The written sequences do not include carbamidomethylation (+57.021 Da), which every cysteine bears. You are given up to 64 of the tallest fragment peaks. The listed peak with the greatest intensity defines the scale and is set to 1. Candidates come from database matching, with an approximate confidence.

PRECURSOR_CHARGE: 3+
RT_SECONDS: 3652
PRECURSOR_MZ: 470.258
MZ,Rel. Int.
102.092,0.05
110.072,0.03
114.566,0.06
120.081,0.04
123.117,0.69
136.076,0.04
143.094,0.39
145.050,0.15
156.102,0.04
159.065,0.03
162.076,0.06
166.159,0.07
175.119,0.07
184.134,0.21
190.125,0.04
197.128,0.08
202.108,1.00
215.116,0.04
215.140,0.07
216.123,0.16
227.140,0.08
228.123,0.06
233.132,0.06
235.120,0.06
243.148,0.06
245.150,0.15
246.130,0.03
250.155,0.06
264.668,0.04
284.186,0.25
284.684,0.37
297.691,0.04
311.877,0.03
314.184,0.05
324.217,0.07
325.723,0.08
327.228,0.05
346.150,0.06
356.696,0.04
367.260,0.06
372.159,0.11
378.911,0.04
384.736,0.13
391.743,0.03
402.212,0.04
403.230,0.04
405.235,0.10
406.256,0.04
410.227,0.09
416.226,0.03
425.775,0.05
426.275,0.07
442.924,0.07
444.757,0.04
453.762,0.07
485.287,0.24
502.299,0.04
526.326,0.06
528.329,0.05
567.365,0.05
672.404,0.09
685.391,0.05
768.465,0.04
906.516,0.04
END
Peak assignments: 175.119 is y1 +R; 403.230 is y3 +ID; 502.299 is y4 +V; 672.404 is y6 +GL; 405.235 is y7^2 +H; 906.516 is y8 +P; 453.762 is y8^2; 444.757 is y8-18^2; 372.159 is b3-18; 215.140 is a2; 110.072 is imm(H)
Top candidate: EIM[Oxidation]IPHGLVIDR
Conf.: 90%
Modified residues: oxidation on M3
Elemental formula: C62H105N17O18S
Monoisotopic mass: 1407.7544 Da
Share of listed intensity explained: 10%
Bonds covered: 6 of 11
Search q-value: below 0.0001
Species: Ectocarpus siliculosus
Precursor neutral mass: 1407.752 Da
Residues whose order the peaks leave open: E1-I4, G7-L8, I10-D11

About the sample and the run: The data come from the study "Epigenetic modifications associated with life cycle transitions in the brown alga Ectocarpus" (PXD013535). The sample was sourced from Ectocarpus siliculosus. Digestion of the proteins employed trypsin. Instrument and fragmentation method: Q Exactive HF-X, HCD.